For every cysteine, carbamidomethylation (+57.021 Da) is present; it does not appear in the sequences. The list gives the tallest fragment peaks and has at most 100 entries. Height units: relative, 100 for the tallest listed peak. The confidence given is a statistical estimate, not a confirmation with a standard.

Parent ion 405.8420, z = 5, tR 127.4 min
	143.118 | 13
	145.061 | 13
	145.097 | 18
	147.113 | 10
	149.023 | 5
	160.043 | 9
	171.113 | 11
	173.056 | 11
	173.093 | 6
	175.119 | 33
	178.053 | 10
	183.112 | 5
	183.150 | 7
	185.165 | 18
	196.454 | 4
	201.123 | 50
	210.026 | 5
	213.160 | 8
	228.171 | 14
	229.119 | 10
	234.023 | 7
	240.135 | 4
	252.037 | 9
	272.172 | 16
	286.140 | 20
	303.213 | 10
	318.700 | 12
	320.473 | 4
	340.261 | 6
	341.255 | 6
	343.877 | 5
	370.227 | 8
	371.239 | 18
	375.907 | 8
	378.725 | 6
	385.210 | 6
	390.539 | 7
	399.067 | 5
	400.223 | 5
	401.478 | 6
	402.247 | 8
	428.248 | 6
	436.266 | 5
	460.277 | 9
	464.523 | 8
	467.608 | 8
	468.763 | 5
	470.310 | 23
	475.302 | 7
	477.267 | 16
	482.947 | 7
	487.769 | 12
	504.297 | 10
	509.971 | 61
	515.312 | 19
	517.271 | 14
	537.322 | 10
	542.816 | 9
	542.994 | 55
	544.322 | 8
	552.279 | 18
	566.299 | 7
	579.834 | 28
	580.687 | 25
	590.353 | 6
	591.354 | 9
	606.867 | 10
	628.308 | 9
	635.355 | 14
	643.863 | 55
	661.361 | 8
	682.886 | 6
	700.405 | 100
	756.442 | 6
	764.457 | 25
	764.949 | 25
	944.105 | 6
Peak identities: y1 175.119; y2 303.213; y4 475.302; y9++ 515.312; y9+++ 343.877; y10++ 579.834; y11++ 643.863; y12++ 700.405; y13++ 764.457; y13+++ 509.971; y14+++ 542.994; y15+++ 580.687; b2 171.113; b3 286.140; y5-H2O 544.322; y11-NH3++ 635.355; a2 143.118; internal GD-CO 145.061; internal AT-CO 145.097; internal GD 173.056; internal AT 173.093; internal LS-H2O 183.112; internal IV-CO 185.165; internal LS 201.123; internal IV 213.160; internal VK 228.171; internal DI 229.119; internal IVK 341.255; internal GDIV 385.210
ID: LGDIVKIQETRPLSATKR
Est. probability: 99%
Alternatives: none in contention
PTMs: none | Bonds covered: 11 of 17 | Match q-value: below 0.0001 | Protein: Small ribosomal subunit protein uS17 (rpsQ, Q99S30) | Organism: Staphylococcus aureus | Precursor neutral mass: 2024.174 Da | Residues the ladder does not order: L1-G2, T10-S14, A15-T16

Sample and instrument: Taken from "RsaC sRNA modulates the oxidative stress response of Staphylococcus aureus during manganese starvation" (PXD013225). The analysed material came from Staphylococcus aureus. Experimental condition: material: cytoplasmic proteins; method: label-free nanoLC-MS/MS. Peptides were generated by digestion with trypsin.